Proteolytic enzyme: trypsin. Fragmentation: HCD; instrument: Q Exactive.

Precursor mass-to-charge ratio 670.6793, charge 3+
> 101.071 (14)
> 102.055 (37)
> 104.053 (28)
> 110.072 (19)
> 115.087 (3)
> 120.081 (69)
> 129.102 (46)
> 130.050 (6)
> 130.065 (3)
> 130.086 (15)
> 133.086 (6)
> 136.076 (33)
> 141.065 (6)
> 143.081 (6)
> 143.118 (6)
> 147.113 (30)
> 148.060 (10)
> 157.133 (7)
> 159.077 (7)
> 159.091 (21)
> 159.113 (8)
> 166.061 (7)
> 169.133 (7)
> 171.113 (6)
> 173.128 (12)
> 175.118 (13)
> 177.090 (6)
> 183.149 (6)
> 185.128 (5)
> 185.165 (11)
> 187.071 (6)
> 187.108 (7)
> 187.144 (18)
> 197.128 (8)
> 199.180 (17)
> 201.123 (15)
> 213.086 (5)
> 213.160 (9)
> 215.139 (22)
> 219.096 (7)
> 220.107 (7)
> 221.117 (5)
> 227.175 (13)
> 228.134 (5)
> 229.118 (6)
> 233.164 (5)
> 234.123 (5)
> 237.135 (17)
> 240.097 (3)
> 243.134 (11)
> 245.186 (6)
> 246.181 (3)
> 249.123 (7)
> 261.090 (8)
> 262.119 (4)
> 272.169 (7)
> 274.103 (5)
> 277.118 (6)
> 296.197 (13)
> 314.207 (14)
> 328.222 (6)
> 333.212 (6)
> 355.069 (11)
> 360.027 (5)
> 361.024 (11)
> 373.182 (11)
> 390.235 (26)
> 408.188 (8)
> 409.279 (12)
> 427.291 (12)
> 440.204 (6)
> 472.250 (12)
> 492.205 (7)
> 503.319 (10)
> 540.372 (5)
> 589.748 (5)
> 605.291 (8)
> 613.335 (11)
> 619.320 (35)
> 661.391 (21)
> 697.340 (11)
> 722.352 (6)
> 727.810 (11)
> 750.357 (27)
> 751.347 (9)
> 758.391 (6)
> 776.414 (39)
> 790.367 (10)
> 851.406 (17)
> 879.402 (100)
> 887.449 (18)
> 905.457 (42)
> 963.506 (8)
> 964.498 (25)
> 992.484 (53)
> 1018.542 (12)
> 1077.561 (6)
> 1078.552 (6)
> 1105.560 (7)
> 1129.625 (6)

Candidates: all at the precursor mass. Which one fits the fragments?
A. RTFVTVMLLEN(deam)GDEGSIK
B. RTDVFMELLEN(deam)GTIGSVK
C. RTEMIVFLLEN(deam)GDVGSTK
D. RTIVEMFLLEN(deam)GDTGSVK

Choice B (RTDVFMELLEN(deam)GTIGSVK). Matched fragment ions of the b and y series: 1 for A, 17 for B, 1 for C and 4 for D.

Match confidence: 99%
Assigned peaks: 102.06 is imm(E), 104.05 is imm(M), 120.08 is imm(F), 129.10 is y1-H2O, 130.09 is y1-NH3, 141.07 is int. GT-H2O, 143.12 is int. IG-CO, 147.11 is y1, 159.08 is int. GT, 171.11 is int. IG, 187.11 is y4-NH3(2+), 187.14 is int. TI-CO, 197.13 is int. TI-H2O, 199.18 is int. LL-CO, 215.14 is int. TI, 227.18 is int. LL, 243.13 is int. EL, 246.18 is y2, 261.09 is int. ME, 274.10 is int. N(deam)GT, 333.21 is y3, 373.18 is b3, 390.24 is y4, 440.20 is b7(2+), 472.25 is b4, 503.32 is y5, 619.32 is b5, 661.39 is y7, 750.36 is b6, 776.41 is y8, 851.41 is a7, 879.40 is b7, 887.45 is y9-H2O, 905.46 is y9, 992.48 is b8, 1018.54 is y10, 1105.56 is b9